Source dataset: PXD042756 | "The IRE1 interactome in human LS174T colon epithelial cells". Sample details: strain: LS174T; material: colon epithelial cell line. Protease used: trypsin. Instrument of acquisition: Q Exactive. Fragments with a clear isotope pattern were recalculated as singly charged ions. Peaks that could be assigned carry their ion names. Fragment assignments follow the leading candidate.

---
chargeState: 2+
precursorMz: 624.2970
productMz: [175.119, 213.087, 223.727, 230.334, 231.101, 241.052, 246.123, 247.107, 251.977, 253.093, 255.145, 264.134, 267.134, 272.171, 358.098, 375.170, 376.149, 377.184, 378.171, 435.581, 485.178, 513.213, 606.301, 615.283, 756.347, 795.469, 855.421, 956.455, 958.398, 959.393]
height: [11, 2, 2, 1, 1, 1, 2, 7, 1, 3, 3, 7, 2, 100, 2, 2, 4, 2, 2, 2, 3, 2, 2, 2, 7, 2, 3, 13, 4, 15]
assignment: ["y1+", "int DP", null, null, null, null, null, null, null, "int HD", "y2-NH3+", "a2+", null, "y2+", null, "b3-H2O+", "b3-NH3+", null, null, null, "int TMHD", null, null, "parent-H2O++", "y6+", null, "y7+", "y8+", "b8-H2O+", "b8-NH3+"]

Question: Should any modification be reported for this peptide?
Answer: No, none to report.

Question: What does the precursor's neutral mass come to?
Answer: In daltons, 1246.579, from (m/z − 1.00728) × 2.

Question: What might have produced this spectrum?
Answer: QYTVTMHDPR, 99%

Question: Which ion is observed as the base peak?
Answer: The ion observed at m/z 272.171 is y2+. It represents the last 2 residues (PR), charge 1+.